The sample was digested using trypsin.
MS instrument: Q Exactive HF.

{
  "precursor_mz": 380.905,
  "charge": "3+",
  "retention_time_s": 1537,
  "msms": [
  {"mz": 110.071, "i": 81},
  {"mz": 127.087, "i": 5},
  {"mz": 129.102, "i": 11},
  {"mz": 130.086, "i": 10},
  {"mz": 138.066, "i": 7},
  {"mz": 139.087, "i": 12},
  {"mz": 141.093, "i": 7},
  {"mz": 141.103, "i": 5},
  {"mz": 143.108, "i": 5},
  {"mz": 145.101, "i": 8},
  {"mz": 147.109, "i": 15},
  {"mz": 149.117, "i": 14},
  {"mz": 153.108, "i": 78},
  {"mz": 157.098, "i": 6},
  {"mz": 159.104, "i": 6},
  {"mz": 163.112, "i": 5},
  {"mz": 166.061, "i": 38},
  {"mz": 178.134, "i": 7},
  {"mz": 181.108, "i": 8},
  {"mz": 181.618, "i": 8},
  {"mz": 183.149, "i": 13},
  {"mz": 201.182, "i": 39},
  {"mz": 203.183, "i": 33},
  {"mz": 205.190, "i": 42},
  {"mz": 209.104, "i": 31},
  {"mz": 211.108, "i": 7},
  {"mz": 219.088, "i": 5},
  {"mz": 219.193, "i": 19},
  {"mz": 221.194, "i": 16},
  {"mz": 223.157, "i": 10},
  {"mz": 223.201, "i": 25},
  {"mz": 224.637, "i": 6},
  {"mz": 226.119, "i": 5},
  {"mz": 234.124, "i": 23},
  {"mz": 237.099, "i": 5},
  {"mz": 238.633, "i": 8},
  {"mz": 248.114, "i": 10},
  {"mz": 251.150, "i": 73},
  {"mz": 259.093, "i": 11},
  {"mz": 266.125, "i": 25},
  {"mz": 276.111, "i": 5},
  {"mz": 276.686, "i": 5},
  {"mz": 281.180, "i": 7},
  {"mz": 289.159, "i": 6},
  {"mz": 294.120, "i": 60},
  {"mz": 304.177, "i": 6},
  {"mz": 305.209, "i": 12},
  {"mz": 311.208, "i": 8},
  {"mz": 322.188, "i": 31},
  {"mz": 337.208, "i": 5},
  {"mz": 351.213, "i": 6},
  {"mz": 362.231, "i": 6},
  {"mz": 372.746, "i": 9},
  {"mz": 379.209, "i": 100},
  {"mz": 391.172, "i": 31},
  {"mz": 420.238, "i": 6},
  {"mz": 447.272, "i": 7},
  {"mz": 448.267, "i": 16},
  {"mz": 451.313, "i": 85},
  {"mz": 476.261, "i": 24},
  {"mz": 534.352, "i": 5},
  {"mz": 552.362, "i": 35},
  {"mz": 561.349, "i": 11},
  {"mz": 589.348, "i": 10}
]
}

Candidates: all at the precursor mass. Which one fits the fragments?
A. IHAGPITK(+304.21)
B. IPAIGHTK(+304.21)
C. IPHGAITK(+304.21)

Choice A (IHAGPITK(+304.21)). b and y ions matched to peaks: 9 for A, 4 for B and 6 for C.

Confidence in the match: secure
What each peak is: 451.313 [y1] | 552.362 [y2] | 276.686 [y2²⁺] | 251.150 [b2] | 322.188 [b3] | 379.209 [b4] | 476.261 [b5] | 238.633 [b5²⁺] | 589.348 [b6] | 534.352 [y2-H2O] | 372.746 [y4-H2O²⁺] | 304.177 [b3-H2O] | 223.157 [a2] | 351.213 [a4] | 448.267 [a5] | 561.349 [a6] | 226.119 [internal AGP] | 266.125 [internal HAG] | 110.071 [immonium H]